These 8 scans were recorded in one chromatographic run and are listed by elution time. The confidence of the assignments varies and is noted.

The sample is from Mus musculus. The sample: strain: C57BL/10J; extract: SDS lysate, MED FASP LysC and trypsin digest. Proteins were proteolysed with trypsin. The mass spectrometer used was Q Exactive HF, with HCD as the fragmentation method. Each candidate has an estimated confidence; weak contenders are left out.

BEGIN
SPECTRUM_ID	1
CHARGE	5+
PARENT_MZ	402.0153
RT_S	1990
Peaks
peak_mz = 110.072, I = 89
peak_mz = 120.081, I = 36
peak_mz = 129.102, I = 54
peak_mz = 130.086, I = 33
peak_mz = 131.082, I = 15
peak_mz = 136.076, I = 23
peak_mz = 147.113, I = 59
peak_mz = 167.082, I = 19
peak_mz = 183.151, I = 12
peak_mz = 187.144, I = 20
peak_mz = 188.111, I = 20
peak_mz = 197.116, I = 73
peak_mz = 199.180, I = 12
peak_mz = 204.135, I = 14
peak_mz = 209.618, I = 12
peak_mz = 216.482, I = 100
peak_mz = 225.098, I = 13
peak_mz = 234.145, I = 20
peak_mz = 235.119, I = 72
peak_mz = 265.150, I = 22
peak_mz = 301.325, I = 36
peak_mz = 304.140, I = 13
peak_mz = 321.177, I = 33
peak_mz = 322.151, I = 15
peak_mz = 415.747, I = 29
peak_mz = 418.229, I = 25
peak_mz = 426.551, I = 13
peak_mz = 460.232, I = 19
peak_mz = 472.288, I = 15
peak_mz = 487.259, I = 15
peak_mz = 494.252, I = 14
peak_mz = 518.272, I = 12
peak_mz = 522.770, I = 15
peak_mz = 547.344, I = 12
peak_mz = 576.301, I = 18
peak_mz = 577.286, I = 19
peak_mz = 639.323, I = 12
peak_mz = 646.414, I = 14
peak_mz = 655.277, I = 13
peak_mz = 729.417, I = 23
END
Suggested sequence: PHSVPSHTLPSHPLTPSSK, high
Marked peaks:
| m/z | ion |
|---|---|
| 110.072 | H immonium |
| 235.119 | b2 |
| 147.113 | y1 |
| 129.102 | y1-H2O |
| 130.086 | y1-NH3 |
| 321.177 | y3 |
| 418.229 | y4 |
| 729.417 | y7 |
| 234.145 | y2 |
| 322.151 | b3 |
| 426.551 | b12 3+ |
| 304.140 | b3-H2O |
| 209.618 | y4 2+ |
| 639.323 | b12 2+ |
| 518.272 | b5 |

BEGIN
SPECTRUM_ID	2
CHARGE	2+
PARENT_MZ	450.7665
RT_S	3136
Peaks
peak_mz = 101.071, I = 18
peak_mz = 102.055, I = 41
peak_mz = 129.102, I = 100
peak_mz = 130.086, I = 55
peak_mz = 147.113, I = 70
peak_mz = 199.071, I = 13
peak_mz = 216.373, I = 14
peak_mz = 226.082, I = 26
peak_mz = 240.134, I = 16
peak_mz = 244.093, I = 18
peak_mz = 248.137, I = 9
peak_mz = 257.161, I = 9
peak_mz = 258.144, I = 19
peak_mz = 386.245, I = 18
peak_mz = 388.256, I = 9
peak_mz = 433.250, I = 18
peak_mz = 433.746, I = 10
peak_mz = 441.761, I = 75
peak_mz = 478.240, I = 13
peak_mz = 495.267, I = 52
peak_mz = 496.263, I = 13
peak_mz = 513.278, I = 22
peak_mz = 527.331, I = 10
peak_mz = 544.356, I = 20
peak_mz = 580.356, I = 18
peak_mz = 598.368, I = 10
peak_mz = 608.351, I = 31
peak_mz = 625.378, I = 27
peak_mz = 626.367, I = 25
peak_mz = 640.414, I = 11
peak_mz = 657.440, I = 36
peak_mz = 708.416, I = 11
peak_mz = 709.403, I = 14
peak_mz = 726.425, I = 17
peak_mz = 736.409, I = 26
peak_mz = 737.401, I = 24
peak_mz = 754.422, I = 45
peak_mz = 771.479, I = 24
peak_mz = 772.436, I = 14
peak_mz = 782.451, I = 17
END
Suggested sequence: ENLRLQK, very high
Marked peaks:
| m/z | ion |
|---|---|
| 129.102 | y1-H2O |
| 441.761 | precursor-H2O 2+ |
| 147.113 | y1 |
| 130.086 | y1-NH3 |
| 495.267 | b4-H2O |
| 754.422 | b6 |
| 102.055 | a1 |
| 657.440 | y5 |
| 608.351 | b5-H2O |
| 226.082 | b2-H2O |
| 736.409 | b6-H2O |
| 626.367 | b5 |
| 737.401 | b6-NH3 |
| 771.479 | y6 |
| 513.278 | b4 |
| 544.356 | y4 |
| 258.144 | y2-NH3 |
| 386.245 | y6 2+ |
| 101.071 | Q immonium |
| 244.093 | b2 |
| 726.425 | a6 |
| 640.414 | y5-NH3 |
| 527.331 | y4-NH3 |
| 598.368 | a5 |
| 257.161 | y2-H2O |
| 248.137 | b4-H2O 2+ |
| 388.256 | y3 |

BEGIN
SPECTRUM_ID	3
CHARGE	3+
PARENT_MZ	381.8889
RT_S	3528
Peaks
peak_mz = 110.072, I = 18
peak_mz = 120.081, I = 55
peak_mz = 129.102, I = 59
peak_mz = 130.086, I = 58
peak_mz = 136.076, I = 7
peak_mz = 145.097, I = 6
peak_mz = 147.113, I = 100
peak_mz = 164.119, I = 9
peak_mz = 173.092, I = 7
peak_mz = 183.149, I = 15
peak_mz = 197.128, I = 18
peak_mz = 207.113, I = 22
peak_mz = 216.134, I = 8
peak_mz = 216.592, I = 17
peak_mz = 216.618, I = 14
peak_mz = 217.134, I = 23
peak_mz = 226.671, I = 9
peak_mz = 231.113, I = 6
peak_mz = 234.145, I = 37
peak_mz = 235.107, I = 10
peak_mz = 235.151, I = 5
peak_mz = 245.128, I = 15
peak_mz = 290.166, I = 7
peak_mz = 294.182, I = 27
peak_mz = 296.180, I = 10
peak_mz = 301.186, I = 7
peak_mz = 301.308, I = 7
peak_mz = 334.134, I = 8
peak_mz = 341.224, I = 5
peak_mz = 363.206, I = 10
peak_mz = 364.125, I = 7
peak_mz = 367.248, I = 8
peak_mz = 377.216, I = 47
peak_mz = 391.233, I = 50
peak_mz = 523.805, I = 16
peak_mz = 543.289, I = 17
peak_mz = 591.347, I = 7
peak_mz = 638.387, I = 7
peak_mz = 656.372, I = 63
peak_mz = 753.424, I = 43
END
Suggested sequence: PLRITGDPFK, very high
Marked peaks:
| m/z | ion |
|---|---|
| 147.113 | y1 |
| 129.102 | y1-H2O |
| 130.086 | y1-NH3 |
| 120.081 | F immonium |
| 391.233 | y3 |
| 377.216 | b7 2+ |
| 753.424 | b7 |
| 294.182 | y2 |
| 217.134 | internal-PF-CO |
| 523.805 | y9 2+ |
| 183.149 | a2 |
| 245.128 | internal-PF |
| 367.248 | b3 |

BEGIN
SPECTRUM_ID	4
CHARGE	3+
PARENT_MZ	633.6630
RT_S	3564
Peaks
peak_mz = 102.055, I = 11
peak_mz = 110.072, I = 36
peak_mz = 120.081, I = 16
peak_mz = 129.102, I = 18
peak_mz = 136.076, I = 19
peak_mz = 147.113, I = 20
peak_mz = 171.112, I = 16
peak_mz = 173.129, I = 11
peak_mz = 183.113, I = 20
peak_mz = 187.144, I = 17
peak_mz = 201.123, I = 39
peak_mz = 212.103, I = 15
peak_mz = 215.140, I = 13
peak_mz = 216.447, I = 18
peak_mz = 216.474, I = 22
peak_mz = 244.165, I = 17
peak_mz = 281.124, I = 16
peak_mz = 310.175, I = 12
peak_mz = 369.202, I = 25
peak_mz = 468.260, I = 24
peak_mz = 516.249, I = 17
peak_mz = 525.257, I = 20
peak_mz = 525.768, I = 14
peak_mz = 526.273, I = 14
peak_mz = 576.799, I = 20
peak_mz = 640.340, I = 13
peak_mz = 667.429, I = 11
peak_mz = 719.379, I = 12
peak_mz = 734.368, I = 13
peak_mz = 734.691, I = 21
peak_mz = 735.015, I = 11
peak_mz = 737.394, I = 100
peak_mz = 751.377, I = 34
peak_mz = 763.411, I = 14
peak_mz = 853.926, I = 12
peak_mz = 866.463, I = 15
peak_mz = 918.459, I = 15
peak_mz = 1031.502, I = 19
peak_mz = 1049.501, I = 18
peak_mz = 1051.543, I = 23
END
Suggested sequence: PPPPFSQPNSIPTAPSHK, high
Marked peaks:
| m/z | ion |
|---|---|
| 737.394 | y7 |
| 201.123 | internal-SI |
| 110.072 | H immonium |
| 751.377 | b7 |
| 369.202 | y7 2+ |
| 468.260 | y4 |
| 1051.543 | y10 |
| 183.113 | internal-SI-H2O |
| 147.113 | y1 |
| 1031.502 | b10-H2O |
| 1049.501 | b10 |
| 129.102 | y1-H2O |
| 120.081 | F immonium |
| 212.103 | internal-PN |
| 526.273 | y10 2+ |
| 640.340 | y6 |
| 719.379 | y7-H2O |
| 173.129 | internal-SI-CO |

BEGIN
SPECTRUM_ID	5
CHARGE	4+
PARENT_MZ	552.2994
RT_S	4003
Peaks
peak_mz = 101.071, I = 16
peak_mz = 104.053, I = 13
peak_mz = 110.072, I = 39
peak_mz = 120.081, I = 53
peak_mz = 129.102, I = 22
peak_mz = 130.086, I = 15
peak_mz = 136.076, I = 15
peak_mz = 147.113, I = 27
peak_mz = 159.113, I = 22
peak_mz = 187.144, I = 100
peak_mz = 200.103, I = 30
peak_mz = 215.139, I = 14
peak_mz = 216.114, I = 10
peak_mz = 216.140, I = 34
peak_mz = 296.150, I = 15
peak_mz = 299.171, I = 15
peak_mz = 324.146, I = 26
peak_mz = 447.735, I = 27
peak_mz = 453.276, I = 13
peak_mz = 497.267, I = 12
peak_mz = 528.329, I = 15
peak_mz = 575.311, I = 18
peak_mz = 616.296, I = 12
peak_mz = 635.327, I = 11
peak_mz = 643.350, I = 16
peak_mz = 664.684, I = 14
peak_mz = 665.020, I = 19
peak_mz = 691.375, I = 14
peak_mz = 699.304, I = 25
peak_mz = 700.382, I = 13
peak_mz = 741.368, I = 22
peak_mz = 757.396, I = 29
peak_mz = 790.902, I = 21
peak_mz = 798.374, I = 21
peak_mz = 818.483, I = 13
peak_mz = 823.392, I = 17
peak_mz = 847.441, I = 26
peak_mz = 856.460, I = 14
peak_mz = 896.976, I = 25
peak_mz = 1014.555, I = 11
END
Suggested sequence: TIAQVLVHLHRN(deam)DYVAAER, moderate / TIAQVLVHLHR(cit)NDYVAAER, very low
Too few site-determining ions to place the modification firmly.
Marked peaks (top candidate):
| m/z | ion |
|---|---|
| 187.144 | a2 |
| 110.072 | H immonium |
| 847.441 | y14 2+ |
| 896.976 | y15 2+ |
| 741.368 | y12 2+ |
| 790.902 | y13 2+ |
| 665.020 | y17 3+ iso1 |
| 823.392 | y7 |
| 101.071 | Q immonium |
| 136.076 | Y immonium |
| 299.171 | internal-AQV |
| 215.139 | b2 |
| 664.684 | y17 3+ |
| 616.296 | y10 2+ |

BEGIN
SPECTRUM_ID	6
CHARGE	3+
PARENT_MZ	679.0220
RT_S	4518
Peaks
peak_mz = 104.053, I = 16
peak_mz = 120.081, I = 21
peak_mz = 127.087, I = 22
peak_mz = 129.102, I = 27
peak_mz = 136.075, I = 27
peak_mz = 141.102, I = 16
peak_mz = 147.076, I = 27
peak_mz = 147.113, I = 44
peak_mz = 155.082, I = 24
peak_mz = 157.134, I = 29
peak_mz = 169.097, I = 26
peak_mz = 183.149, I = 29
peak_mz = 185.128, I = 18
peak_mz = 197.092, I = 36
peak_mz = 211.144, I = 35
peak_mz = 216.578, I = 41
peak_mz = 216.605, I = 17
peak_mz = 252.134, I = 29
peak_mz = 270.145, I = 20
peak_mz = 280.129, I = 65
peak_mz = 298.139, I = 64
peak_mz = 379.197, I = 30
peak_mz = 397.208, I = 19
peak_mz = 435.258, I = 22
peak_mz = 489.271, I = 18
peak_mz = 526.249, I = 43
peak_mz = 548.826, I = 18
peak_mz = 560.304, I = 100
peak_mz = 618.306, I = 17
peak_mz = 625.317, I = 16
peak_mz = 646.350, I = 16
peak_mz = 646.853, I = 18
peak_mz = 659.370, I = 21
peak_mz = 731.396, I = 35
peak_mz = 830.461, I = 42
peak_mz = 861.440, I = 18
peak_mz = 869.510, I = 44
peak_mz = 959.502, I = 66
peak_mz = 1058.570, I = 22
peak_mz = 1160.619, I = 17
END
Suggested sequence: GPPTASPAMSPATPLVPGATSK, high
Marked peaks:
| m/z | ion |
|---|---|
| 560.304 | y6 |
| 869.510 | y9 |
| 147.113 | y1 |
| 252.134 | b3 |
| 129.102 | y1-H2O |
| 155.082 | b2 |
| 127.087 | a2 |
| 435.258 | y9 2+ |
| 659.370 | y7 |
| 270.145 | internal-PTA |
| 104.053 | M immonium |

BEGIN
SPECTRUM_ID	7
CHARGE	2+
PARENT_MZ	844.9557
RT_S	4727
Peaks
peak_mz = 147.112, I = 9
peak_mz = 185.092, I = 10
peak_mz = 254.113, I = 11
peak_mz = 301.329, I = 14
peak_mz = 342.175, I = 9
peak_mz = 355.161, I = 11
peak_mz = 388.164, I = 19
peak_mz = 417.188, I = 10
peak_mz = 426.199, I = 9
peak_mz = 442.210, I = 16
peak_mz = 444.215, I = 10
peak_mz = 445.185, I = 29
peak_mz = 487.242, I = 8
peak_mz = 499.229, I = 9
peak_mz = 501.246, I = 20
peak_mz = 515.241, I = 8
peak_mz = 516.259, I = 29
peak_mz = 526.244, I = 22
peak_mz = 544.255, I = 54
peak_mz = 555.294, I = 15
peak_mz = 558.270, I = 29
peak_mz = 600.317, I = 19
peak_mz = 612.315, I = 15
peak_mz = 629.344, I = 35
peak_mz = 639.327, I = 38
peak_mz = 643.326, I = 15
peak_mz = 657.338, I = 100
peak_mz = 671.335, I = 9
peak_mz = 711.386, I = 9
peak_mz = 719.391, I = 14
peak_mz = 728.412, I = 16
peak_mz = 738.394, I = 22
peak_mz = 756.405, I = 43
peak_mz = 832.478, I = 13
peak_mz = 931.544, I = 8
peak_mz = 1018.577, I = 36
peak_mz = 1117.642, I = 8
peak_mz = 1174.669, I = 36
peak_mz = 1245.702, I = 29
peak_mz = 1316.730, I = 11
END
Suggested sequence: PSSTAAGVSVIATTALDK, very high
Marked peaks:
| m/z | ion |
|---|---|
| 1174.669 | y12 |
| 1018.577 | y10 |
| 1245.702 | y13 |
| 719.391 | y7 |
| 832.478 | y8 |
| 1316.730 | y14 |
| 254.113 | b3-H2O |
| 355.161 | b4-H2O |
| 185.092 | b2 |
| 147.112 | y1 |
| 426.199 | b5-H2O |
| 671.335 | b8 |
| 1117.642 | y11 |
| 515.241 | b6 |
| 931.544 | y9 |

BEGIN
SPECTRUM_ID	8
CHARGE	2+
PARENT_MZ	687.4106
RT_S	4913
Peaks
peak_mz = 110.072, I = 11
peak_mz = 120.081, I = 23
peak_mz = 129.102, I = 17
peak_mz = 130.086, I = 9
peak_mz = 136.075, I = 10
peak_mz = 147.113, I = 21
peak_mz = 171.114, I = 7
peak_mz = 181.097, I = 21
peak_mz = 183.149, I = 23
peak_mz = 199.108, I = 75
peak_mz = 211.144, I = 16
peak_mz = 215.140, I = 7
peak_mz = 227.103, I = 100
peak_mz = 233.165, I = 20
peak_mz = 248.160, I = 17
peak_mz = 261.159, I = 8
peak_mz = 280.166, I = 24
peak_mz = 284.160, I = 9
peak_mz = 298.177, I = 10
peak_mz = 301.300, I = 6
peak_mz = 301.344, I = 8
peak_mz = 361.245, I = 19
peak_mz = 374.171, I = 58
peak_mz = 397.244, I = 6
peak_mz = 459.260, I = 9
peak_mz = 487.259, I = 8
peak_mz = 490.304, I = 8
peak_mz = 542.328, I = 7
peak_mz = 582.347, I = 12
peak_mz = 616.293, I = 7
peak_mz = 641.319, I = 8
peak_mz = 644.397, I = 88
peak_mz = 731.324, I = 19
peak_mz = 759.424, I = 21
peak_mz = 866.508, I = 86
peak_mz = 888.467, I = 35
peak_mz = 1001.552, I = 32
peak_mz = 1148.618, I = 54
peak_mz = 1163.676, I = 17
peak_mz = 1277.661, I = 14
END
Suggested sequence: PLPTVPGGLGPIQK, moderate
Marked peaks:
| m/z | ion |
|---|---|
| 866.508 | y9 |
| 280.166 | internal-PTV-H2O |
| 183.149 | a2 |
| 147.113 | y1 |
| 1163.676 | y12 |
| 129.102 | y1-H2O |
| 211.144 | b2 |
| 582.347 | y12 2+ |
| 298.177 | internal-PTV |
| 130.086 | y1-NH3 |
| 490.304 | b5-H2O |
| 542.328 | y5 |